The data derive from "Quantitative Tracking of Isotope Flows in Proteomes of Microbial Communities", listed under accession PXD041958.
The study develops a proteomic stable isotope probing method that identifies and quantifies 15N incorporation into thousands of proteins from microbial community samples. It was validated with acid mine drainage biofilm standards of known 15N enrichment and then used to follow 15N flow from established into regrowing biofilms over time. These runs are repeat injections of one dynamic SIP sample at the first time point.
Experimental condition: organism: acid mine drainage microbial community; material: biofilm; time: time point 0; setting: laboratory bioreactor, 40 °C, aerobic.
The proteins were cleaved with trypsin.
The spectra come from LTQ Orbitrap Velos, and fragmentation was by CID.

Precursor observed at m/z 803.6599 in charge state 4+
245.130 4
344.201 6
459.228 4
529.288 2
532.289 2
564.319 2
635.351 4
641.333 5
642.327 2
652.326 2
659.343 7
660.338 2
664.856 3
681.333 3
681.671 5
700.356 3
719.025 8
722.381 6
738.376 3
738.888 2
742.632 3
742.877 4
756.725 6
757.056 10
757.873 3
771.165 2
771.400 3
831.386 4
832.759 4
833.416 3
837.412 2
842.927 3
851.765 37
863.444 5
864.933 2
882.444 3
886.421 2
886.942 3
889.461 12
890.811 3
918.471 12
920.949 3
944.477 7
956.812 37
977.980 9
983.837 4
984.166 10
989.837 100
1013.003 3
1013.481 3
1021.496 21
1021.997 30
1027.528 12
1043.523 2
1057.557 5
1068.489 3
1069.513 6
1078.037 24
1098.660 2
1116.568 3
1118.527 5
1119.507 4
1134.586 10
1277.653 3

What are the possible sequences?
1. MLVDSIGDIIISNDGATILKEMDVDHPTAK: confident

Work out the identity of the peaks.
y8 882.444
y9 1013.481
y16++ 863.444
y17++ 920.949
y18++ 977.980
y18+++ 652.326
y19++ 1021.496
y19+++ 681.333
y20++ 1078.037
y20+++ 719.025
y21++ 1134.586
y21+++ 756.725
y23+++ 832.759
y24+++ 851.765
y25+++ 889.461
y26+++ 918.471
y27+++ 956.812
y28+++ 989.837
y28++++ 742.632
y29+++ 1027.528
b2 245.130
b3 344.201
b4 459.228
b6 659.343
b8 831.386
b9 944.477
b10 1057.557
y20-NH3++ 1069.513
b6-H2O 641.333
y19+++ iso1 681.671
y28++++ iso1 742.877
y21+++ iso1 757.056
y19++ iso1 1021.997